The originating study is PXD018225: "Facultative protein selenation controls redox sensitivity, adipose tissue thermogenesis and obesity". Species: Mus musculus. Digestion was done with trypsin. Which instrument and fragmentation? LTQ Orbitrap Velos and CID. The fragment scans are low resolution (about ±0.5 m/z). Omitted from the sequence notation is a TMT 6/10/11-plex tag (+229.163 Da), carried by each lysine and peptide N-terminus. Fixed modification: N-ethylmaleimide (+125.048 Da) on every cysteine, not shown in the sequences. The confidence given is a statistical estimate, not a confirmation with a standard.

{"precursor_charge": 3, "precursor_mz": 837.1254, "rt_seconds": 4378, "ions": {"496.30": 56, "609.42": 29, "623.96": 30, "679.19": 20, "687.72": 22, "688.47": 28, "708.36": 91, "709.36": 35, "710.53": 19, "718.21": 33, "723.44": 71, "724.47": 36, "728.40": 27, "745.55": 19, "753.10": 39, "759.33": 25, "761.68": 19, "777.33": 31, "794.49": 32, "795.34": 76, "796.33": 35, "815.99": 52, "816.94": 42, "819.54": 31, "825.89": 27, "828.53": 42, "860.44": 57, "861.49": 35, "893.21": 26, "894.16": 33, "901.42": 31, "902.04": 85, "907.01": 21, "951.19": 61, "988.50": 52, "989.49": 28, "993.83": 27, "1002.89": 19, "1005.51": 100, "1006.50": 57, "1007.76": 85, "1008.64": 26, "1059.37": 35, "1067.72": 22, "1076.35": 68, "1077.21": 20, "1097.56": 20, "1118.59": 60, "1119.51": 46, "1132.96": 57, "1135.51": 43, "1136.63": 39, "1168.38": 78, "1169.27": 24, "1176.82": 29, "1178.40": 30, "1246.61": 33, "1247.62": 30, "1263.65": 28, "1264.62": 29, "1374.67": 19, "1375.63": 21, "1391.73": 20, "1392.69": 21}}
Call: YISDSPILQQFQHNIHLAR (99%)
Chemical formula: C111[13C]4H178N31[15N]O31
Calculated mass: 2508.3440 Da
Mass error: +4.1 ppm
Organism: Mus musculus
Observed mass: 2508.354 Da
Fragment annotation:
| m/z | ion |
|---|---|
| 496.30 | y(4) |
| 609.42 | y(5) |
| 623.96 | b(9)^2 |
| 708.36 | b(4) |
| 709.36 | b(4) 13C |
| 723.44 | y(6) |
| 724.47 | y(6) 13C |
| 753.10 | y(12)^2 |
| 761.68 | b(11)^2 |
| 777.33 | b(5)-H2O |
| 795.34 | b(5) |
| 796.33 | b(5) 13C |
| 825.89 | b(12)^2 |
| 860.44 | y(7) |
| 861.49 | y(7) 13C |
| 894.16 | b(13)^2 |
| 901.42 | y(15)^2 |
| 951.19 | b(14)^2 |
| 988.50 | y(8) |
| 989.49 | y(8) 13C |
| 1002.89 | y(17)^2 |
| 1005.51 | b(7) |
| 1006.50 | b(7) 13C |
| 1007.76 | b(15)^2 |
| 1059.37 | y(18)^2 |
| 1076.35 | b(16)^2 |
| 1118.59 | b(8) |
| 1119.51 | b(8) 13C |
| 1132.96 | b(17)^2 |
| 1135.51 | y(9) |
| 1136.63 | y(9) 13C |
| 1168.38 | b(18)^2 |
| 1246.61 | b(9) |
| 1247.62 | b(9) 13C |
| 1263.65 | y(10) |
| 1374.67 | b(10) |
| 1391.73 | y(11) |
| 1392.69 | y(11) 13C |